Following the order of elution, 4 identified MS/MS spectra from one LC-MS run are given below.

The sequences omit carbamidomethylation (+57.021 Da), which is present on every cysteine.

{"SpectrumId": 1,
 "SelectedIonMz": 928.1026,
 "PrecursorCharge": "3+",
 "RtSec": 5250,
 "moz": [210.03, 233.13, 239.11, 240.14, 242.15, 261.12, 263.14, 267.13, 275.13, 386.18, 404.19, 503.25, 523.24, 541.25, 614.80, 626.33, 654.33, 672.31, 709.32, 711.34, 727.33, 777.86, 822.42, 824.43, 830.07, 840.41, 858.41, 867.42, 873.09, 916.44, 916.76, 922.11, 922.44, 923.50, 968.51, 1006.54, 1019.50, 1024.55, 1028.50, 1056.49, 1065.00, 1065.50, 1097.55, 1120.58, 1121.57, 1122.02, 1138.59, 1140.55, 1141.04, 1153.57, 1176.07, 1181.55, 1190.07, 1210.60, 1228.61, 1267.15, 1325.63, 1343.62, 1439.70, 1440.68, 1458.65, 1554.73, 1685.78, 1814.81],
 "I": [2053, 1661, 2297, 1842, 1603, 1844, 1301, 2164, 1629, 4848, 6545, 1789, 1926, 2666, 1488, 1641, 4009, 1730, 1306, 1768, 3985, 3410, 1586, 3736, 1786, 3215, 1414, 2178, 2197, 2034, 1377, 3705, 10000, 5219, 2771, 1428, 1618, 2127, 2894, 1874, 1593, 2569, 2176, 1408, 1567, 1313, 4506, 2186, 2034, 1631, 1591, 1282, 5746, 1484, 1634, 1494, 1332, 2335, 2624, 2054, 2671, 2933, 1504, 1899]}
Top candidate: YPIEHGIITNWDDMEKIWHHTF [0.90]
Elemental formula: C130H180N32O35S
Mass error: -5.4 ppm
Cleavages seen: 15 of 21
Precursor neutral mass: 2781.286 Da
Residues the ladder does not order: Y1-P2, I3-E4, H5-I8, T21-F22
Matched peaks: a2 (233.13), HT internal (239.11), b2 (261.12), y2 (267.13), HH internal (275.13), y3-H2O (386.18), y3 (404.19), b4 (503.25), y4-H2O (523.24), y4 (541.25), y9(2+) (614.80), b11-NH3(2+) (654.33), y10(2+) (672.31), y5-H2O (709.32), b12-H2O(2+) (711.34), y5 (727.33), b13(2+) (777.86), y6-H2O (822.42), y6 (840.41), parent-H2O(3+) (922.11), parent-NH3(3+) (922.44), b8 (923.50), y7 (968.51), b9-H2O (1006.54), b17-H2O(2+) (1019.50), b9 (1024.55), b17(2+) (1028.50), y8 (1097.55), b10-H2O (1120.58), b10-NH3 (1121.57), b10 (1138.59), y18(2+) (1140.55), b19-NH3(2+) (1181.55), b19(2+) (1190.07), y9 (1228.61), y10-H2O (1325.63), y10 (1343.62), b12 (1439.70), y11 (1458.65), b13 (1554.73), b14 (1685.78), b15 (1814.81)

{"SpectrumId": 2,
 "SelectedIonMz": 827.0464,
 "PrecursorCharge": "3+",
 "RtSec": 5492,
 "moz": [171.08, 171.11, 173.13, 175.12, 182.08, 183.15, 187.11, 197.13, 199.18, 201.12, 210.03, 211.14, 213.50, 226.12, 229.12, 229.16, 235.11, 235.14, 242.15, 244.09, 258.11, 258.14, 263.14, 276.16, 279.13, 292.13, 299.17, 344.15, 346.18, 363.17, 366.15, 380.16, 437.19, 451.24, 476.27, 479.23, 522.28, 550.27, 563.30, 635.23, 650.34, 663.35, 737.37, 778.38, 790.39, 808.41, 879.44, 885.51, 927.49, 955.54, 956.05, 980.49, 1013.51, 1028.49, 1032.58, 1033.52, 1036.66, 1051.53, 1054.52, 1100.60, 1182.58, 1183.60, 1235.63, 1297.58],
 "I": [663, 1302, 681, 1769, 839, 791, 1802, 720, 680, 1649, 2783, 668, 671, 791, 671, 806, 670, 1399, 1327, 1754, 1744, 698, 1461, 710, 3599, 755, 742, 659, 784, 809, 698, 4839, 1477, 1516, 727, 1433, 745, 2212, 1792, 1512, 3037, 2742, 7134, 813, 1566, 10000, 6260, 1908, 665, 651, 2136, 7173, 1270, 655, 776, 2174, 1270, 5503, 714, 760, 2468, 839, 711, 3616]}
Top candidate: [+42.0106]-CYVALDFEQEMATAASSSSLEK [0.90]
Elemental formula: C105H163N25O40S2
Mass error: +9.8 ppm
Cleavages seen: 10 of 21
Precursor neutral mass: 2478.117 Da
Residues the ladder does not order: C1-E10, S19-L20, E21-K22
Matched peaks: VA internal (171.11), SL-CO internal (173.13), SL internal (201.12), LD internal (229.12), YV-CO internal (235.14), EQ internal (258.11), y2-H2O (258.14), YV internal (263.14), y2 (276.16), a3 (437.19), y4 (476.27), y5 (563.30), y6 (650.34), y7 (737.37), y8-H2O (790.39), y8 (808.41), y9 (879.44), y10 (980.49), y11-H2O (1033.52), y11 (1051.53), y12 (1182.58)

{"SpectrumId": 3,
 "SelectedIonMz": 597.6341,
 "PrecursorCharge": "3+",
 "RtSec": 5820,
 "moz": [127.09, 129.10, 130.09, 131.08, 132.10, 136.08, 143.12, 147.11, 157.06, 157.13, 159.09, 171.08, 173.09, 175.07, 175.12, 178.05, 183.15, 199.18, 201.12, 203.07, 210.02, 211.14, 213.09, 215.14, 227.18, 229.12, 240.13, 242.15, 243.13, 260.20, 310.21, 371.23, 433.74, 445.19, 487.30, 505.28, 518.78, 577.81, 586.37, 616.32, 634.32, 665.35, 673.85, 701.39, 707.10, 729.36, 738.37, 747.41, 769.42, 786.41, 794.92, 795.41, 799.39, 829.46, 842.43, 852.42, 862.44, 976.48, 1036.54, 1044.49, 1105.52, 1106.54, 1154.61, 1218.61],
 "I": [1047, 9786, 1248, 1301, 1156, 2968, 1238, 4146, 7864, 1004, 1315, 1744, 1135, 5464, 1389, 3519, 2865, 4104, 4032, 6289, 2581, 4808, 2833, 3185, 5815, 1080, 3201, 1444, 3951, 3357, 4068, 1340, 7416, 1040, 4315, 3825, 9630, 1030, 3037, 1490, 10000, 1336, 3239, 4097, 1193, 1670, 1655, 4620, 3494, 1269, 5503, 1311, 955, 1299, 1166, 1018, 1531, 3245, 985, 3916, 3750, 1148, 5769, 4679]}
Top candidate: SDLEKLENDIENMLK [0.99]
Elemental formula: C75H127N19O29S
Mass error: +2.1 ppm
Cleavages seen: 13 of 14
Precursor neutral mass: 1789.880 Da
Residues the ladder does not order: N12-M13
Matched peaks: y1-H2O (129.10), y1-NH3 (130.09), y1 (147.11), a2 (175.07), b2 (203.07), y2 (260.20), LEK internal (371.23), b4 (445.19), y4 (505.28), y5-H2O (616.32), y5 (634.32), y11-NH3(2+) (665.35), y11(2+) (673.85), y12(2+) (738.37), y6 (747.41), y13-NH3(2+) (786.41), y13(2+) (794.92), y14(2+) (852.42), y7 (862.44), y8 (976.48), b9 (1044.49), y9 (1105.52), y10 (1218.61)

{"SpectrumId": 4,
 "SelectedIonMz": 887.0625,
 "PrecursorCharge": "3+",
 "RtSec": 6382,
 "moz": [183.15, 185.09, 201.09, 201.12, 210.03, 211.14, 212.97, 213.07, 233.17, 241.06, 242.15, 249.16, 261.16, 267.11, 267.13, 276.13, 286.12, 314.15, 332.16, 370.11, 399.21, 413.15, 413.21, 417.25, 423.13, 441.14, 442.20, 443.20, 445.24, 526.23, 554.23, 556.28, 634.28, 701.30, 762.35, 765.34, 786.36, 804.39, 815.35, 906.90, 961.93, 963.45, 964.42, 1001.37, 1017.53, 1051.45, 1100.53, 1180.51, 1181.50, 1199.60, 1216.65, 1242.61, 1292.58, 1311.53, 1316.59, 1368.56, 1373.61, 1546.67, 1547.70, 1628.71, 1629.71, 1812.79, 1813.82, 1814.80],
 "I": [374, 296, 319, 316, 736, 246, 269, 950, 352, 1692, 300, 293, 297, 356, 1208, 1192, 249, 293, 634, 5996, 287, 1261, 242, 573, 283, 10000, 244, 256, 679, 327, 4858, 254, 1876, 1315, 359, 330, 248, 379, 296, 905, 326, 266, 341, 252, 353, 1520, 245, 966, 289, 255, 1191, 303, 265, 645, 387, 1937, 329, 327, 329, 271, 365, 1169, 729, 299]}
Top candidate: CPEALFQPSFLGMESCGIHETTF via the M+1 peak [0.90]
Elemental formula: C117H172N28O37S3
Cleavages seen: 10 of 22
Precursor neutral mass: 2658.166 Da (M+1 peak)
Residues the ladder does not order: C1-Q7, P8-S9, F10-L11, G17-I18, H19-T21, T22-F23
Matched peaks: y2 (267.13), PSF-H2O internal (314.15), PSF internal (332.16), PSFL internal (445.24), y9(2+) (526.23), y5 (634.28), y7 (804.39), y16(2+) (906.90), y17-H2O(2+) (961.93), y8 (964.42), y9 (1051.45), y10 (1180.51), y11 (1311.53), y12 (1368.56), y14 (1628.71), y14 iso1 (1629.71), y16 (1812.79)

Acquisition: Sample: Homo sapiens. Sample conditions: material: lung tissue; clinical group: lung adenocarcinoma tumor; method: nanoLC-MS/MS, Q Exactive Plus, data-dependent, label-free. Fragmentation technique: HCD.